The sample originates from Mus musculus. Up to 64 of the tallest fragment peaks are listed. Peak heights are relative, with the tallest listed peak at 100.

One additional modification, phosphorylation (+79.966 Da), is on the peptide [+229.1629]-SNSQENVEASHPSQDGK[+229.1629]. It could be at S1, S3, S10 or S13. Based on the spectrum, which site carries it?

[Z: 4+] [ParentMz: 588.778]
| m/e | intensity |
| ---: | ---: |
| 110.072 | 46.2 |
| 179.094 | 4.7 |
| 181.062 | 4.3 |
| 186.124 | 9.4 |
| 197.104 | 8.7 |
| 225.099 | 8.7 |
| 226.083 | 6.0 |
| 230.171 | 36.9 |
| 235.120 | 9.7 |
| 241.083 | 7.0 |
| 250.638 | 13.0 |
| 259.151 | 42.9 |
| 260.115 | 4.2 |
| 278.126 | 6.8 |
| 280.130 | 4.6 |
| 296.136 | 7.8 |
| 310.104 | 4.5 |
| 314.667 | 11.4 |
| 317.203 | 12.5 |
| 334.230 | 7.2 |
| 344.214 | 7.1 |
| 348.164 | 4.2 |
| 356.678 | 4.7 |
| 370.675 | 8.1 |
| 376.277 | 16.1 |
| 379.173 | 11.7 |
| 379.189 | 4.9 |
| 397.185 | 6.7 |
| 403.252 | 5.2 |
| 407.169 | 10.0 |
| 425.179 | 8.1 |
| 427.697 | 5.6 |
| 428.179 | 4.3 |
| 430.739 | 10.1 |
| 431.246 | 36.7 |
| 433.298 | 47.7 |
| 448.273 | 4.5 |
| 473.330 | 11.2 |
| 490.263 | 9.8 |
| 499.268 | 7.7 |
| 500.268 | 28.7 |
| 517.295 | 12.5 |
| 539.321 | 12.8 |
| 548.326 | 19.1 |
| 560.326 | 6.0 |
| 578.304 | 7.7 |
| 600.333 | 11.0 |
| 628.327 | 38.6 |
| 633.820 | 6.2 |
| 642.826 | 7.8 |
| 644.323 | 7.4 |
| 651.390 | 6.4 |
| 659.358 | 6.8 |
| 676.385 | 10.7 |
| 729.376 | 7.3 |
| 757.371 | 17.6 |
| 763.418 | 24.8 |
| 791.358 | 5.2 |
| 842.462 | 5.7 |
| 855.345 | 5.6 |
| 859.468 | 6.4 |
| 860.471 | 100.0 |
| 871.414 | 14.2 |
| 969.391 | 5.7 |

What is seen for b1 at 317.203 and b2 at 431.246 fits S3 and does not fit S1. ion(s): y9^2 at 578.304, y10^2 at 642.826 and b6 at 969.391 | fits: S3 | does not fit: S10. The fragment evidence, y6^2 at 430.739, y5 at 763.418 and y6 at 860.471, agrees with S3 but not with S13. S3 carries the modification: [+229.1629]-SNS[+79.9663]QENVEASHPSQDGK[+229.1629].

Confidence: 99%
Ions assigned: y1 = 376.28; y2 = 433.30; y3 = 548.33; y4 = 676.39; y5 = 763.42; y6 = 860.47; y6^2 = 430.74; y7^2 = 499.27; y9^2 = 578.30; y10^2 = 642.83; b1 = 317.20; b2 = 431.25; b5 = 855.35; b6 = 969.39; y4-NH3 = 659.36; y6-H2O = 842.46; y7-H2O^2 = 490.26; y10-H2O^2 = 633.82; b3-H3PO4 = 500.27; b4-H3PO4 = 628.33; b5-H3PO4 = 757.37; b6-H3PO4 = 871.41; a2 = 403.25; SH-CO internal = 197.10; SH internal = 225.10; HP internal = 235.12; ASH-H2O internal = 278.13; ASH internal = 296.14; EASH internal = 425.18; PSQD internal = 428.18; immonium H = 110.07; whole tag = 230.17